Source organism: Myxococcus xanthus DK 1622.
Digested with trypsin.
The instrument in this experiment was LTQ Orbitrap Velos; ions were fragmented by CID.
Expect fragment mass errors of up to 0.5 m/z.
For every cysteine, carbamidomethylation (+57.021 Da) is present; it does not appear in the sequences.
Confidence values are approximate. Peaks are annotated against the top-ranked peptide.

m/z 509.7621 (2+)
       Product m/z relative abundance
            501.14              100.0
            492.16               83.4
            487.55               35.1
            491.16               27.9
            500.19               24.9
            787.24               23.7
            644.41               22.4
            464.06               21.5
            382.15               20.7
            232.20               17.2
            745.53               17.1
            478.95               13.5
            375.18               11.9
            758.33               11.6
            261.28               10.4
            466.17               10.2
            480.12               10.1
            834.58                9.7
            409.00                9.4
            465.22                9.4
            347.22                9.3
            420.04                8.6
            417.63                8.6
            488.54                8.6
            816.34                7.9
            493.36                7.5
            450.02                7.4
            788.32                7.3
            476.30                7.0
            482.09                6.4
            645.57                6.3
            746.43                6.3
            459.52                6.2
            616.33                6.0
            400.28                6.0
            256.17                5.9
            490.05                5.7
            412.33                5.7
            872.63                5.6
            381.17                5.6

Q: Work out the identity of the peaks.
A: 256.17 -> b3-H2O | 261.28 -> y2 | 347.22 -> a4 | 375.18 -> b4 | 409.00 -> y8 2+ | 459.52 -> y4 | 501.14 -> precursor-H2O 2+ | 644.41 -> y6 | 645.57 -> y6 iso1 | 745.53 -> y7 | 746.43 -> y7 iso1 | 758.33 -> b8 | 816.34 -> y8 | 872.63 -> b9

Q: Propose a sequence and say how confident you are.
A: DSATGQVVNK
Certainty: 0.99
Other possibilities: nothing close

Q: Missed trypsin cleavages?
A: Zero.

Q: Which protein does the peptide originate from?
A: SGNH/GDSL hydrolase family protein (MXAN_0133, Q1DG08), residues 200 to 209.

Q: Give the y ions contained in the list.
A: y2, y4, y6, y7 and y8.

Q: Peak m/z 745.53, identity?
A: mz=745.53; ion=y7; description=the last 7 residues (TGQVVNK), charge 1+